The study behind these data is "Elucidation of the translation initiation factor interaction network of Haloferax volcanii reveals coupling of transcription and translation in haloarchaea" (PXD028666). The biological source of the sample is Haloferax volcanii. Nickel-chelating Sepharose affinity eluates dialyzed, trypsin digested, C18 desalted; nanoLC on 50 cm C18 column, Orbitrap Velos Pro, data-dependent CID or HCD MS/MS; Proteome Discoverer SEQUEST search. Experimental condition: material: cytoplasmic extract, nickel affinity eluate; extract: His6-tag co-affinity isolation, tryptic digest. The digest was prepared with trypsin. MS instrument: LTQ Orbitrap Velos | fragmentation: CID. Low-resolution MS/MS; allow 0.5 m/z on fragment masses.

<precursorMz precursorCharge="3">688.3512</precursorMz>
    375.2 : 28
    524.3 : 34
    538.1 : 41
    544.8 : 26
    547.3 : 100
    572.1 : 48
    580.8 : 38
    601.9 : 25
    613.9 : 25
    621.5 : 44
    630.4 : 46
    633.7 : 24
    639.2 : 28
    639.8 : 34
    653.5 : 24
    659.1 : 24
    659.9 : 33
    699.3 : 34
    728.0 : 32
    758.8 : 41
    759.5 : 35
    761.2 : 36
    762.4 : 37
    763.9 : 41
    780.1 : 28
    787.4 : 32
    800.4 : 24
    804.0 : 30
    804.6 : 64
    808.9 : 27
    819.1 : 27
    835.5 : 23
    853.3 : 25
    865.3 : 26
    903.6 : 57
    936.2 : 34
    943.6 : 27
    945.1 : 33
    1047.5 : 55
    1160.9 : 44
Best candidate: TLHPEDGSPIIVEQGDTVR
Match confidence: fairly confident
Other contenders: n/a
Monoisotopic mass: 2062.0331 Da
Error: -0.6 ppm
Bonds covered: 8 of 18
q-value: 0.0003
Protein: Multicopper oxidase domain-containing protein (FQA18_08570, A0A558GBA0)
Organism: Haloferax volcanii
Neutral mass: 2062.032 Da
Order not fixed by the main ion series: T1-S8, P9-I10, E13-Q14, T17-V18
Marked peaks:
y5 547.3
y7 804.6
y8 903.6
b10 1047.5
b12(2+) 630.4
b11 1160.9
b14(2+) 758.8
b11(2+) 580.8
b10(2+) 524.3
b18(2+) 945.1
b15(2+) 787.4
y3 375.2
y11(2+) 613.9